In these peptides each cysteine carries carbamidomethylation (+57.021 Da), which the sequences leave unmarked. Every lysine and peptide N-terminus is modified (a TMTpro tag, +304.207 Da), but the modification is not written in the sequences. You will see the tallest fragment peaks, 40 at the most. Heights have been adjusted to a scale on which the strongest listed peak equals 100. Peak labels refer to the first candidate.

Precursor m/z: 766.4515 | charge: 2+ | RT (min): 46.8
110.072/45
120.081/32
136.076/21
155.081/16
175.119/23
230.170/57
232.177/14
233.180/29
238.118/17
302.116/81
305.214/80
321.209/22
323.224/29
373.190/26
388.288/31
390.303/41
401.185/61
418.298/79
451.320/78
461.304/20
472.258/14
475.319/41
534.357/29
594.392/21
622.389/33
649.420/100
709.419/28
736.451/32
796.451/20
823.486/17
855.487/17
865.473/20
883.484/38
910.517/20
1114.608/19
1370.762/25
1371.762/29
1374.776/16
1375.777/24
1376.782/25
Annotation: y1 +K 451.320, y3 +PT 649.420, y4 +S 736.451, y5 +S 823.486, y6 +S 910.517, y8 +GF 1114.608, b1 +L 418.298, b2 +G 475.319, b3 +F 622.389, b4 +S 709.419, b5 +S 796.451, b6 +S 883.484, y2-H2O 534.357, b6-H2O 865.473, a1 390.303, a3 594.392, a6 855.487, Imm-F 120.081, cleaved tag 305.214
Putative peptide: LGFSSSPTK, near certain
Mods: only the fixed ones | Formula: C57[13C]14H116N12[15N]4O20 | Calculated mass: 1530.8903 Da | Mass error: -1.2 ppm | Intensity explained: 54% | Bonds covered: 7 of 8 | Protein match: Protein AHNAK2 (AHNAK2, Q8IVF2) | Organism: Homo sapiens | Observed mass: 1530.888 Da

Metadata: Sample source (organism): Homo sapiens. Experimental condition: strain: PC3; fraction: 18. The peptides result from digestion with trypsin. Spectra were acquired by HCD fragmentation; the instrument was Q Exactive.